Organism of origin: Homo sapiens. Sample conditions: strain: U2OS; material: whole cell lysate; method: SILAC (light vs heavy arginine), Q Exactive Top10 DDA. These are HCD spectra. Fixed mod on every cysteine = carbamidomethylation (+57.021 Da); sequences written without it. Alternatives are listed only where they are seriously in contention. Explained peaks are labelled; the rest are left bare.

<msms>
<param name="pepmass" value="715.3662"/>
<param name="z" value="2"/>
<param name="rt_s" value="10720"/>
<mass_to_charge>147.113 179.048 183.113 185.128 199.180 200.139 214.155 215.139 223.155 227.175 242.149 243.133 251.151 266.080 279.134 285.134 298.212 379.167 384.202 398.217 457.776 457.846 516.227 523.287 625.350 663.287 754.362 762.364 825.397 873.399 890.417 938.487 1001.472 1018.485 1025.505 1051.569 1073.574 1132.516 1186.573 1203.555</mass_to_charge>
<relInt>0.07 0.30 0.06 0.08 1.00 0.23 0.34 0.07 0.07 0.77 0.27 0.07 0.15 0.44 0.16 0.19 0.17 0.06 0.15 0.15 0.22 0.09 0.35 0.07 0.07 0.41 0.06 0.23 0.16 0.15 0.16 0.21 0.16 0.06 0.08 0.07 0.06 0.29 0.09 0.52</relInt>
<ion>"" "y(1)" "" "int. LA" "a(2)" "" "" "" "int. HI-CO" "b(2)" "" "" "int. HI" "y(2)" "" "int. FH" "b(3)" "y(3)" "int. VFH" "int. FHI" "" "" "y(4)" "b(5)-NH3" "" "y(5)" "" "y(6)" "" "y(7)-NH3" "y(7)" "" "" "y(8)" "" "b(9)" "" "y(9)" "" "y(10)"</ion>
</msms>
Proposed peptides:
- LLANQQVFHISC - confident
Calculated monoisotopic mass: 1428.7184 Da; Precursor mass error: -0.4 ppm; Intensity explained: 70%; Bonds covered: 10 of 11; Source protein: LIM domain and actin-binding protein 1 (LIMA1, Q9UHB6); Organism: Homo sapiens; Order taken from the database: none